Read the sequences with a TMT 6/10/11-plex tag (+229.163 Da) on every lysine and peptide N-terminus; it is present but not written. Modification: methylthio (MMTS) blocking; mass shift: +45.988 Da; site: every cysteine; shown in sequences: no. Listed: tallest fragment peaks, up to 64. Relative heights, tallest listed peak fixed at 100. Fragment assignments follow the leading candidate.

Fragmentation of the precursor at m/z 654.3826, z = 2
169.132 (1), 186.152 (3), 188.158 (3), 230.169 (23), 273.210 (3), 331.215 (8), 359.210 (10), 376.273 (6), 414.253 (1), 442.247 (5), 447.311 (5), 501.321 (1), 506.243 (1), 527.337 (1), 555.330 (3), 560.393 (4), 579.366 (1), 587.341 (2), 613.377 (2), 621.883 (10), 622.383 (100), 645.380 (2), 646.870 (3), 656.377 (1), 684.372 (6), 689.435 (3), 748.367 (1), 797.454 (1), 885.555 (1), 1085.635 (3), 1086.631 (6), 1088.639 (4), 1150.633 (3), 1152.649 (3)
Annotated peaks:
cleaved tag: 230.169
a1: 331.215
b1: 359.210
y1: 376.273
b2-CH4SO: 442.247
y2: 447.311
b2: 506.243
b3-CH4SO: 555.330
y3: 560.393
p-CH4SO++: 622.383
p-H2O++: 645.380
b4-CH4SO: 684.372
y4: 689.435
b4: 748.367
b5-CH4SO: 797.454
y6-CH4SO: 885.555
Interpretation: EM(ox)LELAK 0.60; EM(ox)LEALK 0.40
More than one sequence is compatible with the scan.

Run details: The study's record names Mus musculus and Rattus norvegicus. Digestion of the proteins employed trypsin. The measurements were made on Q Exactive HF.